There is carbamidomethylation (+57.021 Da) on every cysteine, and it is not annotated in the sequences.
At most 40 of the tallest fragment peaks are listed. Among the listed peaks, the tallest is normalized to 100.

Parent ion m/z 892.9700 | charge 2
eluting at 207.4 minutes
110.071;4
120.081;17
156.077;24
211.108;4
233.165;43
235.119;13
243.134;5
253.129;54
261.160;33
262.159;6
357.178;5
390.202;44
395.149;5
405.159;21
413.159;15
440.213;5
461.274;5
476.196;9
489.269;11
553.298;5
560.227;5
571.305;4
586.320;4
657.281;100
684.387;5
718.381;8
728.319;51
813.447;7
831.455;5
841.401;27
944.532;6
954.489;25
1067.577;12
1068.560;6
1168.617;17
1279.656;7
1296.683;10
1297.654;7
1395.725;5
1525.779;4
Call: FIEVQTLLLAPFCPH
Chance of being right: 0.90
Molecular formula: C85H129N19O21S; Monoisotopic mass: 1783.9331 Da; Error: -4.3 ppm; From protein: Leucine--tRNA ligase, cytoplasmic (LARS1, Q9P2J5); Position in protein: 851-865; Organism: Homo sapiens; Order not shown by the fragments: F1-I2
Assignments:
- imm. H, 110.07
- imm. F, 120.08
- y1+, 156.08
- a2+, 233.17
- y2-H2O+, 235.12
- internal IE, 243.13
- y2+, 253.13
- b2+, 261.16
- internal EVQ, 357.18
- b3+, 390.20
- y3-H2O+, 395.15
- internal PFC, 405.16
- y3+, 413.16
- a4+, 461.27
- internal APFC, 476.20
- b4+, 489.27
- y4+, 560.23
- y5+, 657.28
- b6+, 718.38
- y6+, 728.32
- b7-H2O+, 813.45
- b7+, 831.46
- y7+, 841.40
- y8+, 954.49
- y9+, 1067.58
- y10+, 1168.62
- y11-NH3+, 1279.66
- y11+, 1296.68

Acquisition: Species sampled: Homo sapiens. Experimental condition: material: formalin-fixed paraffin-embedded tumor tissue; clinical group: diffuse large B-cell lymphoma; mixed: patient tumor and super-SILAC cell line standard; extract: tryptic peptides, strong anion exchange fractionation. The method of fragmentation was HCD.